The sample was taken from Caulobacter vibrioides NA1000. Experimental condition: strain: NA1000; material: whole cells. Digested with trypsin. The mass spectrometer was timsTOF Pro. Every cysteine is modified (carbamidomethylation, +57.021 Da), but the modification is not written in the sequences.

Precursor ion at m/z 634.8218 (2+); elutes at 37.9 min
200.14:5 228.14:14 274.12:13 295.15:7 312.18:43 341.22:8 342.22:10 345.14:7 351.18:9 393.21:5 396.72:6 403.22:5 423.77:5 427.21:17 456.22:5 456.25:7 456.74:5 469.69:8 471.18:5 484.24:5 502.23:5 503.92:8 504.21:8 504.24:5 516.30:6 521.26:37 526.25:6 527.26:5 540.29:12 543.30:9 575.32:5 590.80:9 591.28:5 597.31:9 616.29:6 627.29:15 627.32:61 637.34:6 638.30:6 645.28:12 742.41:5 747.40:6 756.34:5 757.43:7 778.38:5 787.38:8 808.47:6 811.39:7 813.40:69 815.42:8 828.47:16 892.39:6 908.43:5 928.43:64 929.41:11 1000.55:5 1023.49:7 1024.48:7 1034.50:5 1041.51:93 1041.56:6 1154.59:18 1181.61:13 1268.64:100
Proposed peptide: NILDWSLDHR
How sure: 0.50
Competing matches: NLLDWSLDHR (0.50)
I/L variants: identical fragment masses.
Matched peaks (first sequence): y2 (312.18) | y3 (427.21) | y4 (540.29) | y5 (627.32) | y6 (813.40) | y7 (928.43) | y8 (1041.51) | y8++ (521.26) | y9 (1154.59) | b2 (228.14) | b3 (341.22) | b4 (456.25) | y2-NH3 (295.15) | y8-H2O (1023.49) | y8-NH3 (1024.48) | a2 (200.14) | precursor (1268.64) | int. WS (274.12)